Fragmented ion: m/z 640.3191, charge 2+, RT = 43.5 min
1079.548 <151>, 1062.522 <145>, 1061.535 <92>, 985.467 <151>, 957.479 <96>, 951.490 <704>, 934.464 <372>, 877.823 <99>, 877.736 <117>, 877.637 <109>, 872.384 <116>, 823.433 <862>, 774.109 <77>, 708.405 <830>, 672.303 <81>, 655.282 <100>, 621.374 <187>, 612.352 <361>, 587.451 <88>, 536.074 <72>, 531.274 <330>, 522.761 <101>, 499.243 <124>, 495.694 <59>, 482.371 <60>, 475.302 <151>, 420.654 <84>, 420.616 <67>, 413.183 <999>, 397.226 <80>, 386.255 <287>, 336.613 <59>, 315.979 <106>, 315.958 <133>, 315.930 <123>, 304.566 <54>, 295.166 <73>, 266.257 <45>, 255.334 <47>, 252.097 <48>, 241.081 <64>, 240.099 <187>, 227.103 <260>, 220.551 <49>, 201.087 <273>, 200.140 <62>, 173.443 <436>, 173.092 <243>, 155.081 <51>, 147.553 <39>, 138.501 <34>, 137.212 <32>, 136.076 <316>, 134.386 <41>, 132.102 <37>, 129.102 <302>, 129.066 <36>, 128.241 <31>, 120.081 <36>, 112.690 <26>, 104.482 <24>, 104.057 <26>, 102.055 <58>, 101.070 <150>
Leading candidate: AEQQDSGRLYL - confident
Calculated mass: 1278.6204 Da; Mass error: +2.5 ppm; Matched intensity: 49%; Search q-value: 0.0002; Protein match: Cell cycle and apoptosis regulator protein 2 (CCAR2, Q8N163); Residues: 819-829; Observed mass: 1278.624 Da
Marked peaks:
- immonium Q, 101.070
- immonium E, 102.055
- y1, 132.102
- immonium Y, 136.076
- a2, 173.092
- b2, 201.087
- y2, 295.166
- y9-H2O²⁺, 531.274
- y5, 621.374
- y6, 708.405
- y7, 823.433
- b8, 872.384
- y8-NH3, 934.464
- y8, 951.490
- a9, 957.479
- b9, 985.467
- y9-H2O, 1061.535
- y9-NH3, 1062.522
- y9, 1079.548

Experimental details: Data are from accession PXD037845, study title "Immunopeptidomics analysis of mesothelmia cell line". Species: Homo sapiens. HLA class I immunopeptidome of a patient-derived epithelioid mesothelioma cell line, explored to find candidate tumor antigens (cancer testis antigens, endogenous retrovirus-derived and modified peptides) for vaccines. HLA-I peptides were immunoprecipitated from one cell line and fractionated into 10 pooled RP-HPLC fractions, each analysed by LC-MS/MS. No enzymatic digestion preceded the measurement of these peptides. Acquired on Orbitrap Fusion.